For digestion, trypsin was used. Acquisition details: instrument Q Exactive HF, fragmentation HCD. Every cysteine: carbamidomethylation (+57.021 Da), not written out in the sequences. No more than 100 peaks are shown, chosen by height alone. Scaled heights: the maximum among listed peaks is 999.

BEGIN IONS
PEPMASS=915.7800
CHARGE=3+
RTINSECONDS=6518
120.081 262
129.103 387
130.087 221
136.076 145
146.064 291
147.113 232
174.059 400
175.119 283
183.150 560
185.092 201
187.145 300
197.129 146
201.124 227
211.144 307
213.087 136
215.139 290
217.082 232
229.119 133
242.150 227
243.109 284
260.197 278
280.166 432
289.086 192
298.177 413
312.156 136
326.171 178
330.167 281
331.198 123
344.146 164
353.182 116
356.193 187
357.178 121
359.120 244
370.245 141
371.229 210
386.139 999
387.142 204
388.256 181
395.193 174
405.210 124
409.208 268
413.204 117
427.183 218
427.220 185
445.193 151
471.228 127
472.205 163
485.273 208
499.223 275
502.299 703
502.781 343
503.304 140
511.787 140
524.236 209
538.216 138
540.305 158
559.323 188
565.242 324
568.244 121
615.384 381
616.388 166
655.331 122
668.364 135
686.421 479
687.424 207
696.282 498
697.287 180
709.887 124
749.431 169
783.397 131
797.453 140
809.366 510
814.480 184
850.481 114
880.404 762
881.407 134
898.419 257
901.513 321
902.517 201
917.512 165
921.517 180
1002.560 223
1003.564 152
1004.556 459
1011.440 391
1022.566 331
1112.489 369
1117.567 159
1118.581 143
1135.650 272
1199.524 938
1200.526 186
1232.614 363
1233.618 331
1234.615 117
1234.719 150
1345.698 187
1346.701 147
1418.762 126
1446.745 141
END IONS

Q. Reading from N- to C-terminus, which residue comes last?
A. Lysine (K).

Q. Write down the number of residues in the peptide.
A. Residue count: 24.

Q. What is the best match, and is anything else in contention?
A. [+42.0106]-MDPLSELQDDLTLDDTSQALNQLK [99%]

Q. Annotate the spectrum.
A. 129.103 = y(1)-H2O, 130.087 = y(1)-NH3, 146.064 = a(1), 147.113 = y(1), 174.059 = b(1), 260.197 = y(2), 280.166 = int(PLS-H2O), 289.086 = b(2), 298.177 = int(PLS), 312.156 = int(LSE-H2O), 326.171 = int(DPL), 330.167 = int(LSE), 344.146 = int(DDL), 356.193 = int(LNQ), 357.178 = int(LQD), 359.120 = int(QDD), 370.245 = y(3)-H2O, 371.229 = y(3)-NH3, 386.139 = b(3), 387.142 = b(3) iso1, 388.256 = y(3), 413.204 = int(DPLS), 427.220 = int(PLSE), 445.193 = int(DDLT), 471.228 = a(4), 472.205 = int(LQDD), 485.273 = y(4)-NH3, 499.223 = b(4), 502.299 = y(4), 503.304 = y(4) iso1, 540.305 = int(PLSEL), 568.244 = b(5)-H2O, 615.384 = y(5), 616.388 = y(5) iso1, 668.364 = int(PLSELQ), 686.421 = y(6), 687.424 = y(6) iso1, 797.453 = y(7)-NH3, 814.480 = y(7), 901.513 = y(8), 902.517 = y(8) iso1, 1002.560 = y(9), 1003.564 = y(9) iso1, 1232.614 = y(11), 1233.618 = y(11) iso1, 1234.615 = y(11) iso2, 1345.698 = y(12), 1346.701 = y(12) iso1, 1446.745 = y(13)

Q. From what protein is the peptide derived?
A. Rho GTPase-activating protein 1 (Arhgap1, Q5FWK3), residues 1 to 24.

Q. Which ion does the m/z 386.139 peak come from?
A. What appears at m/z 386.139 is b(3), namely the first 3 residues (MDP), charge 1+.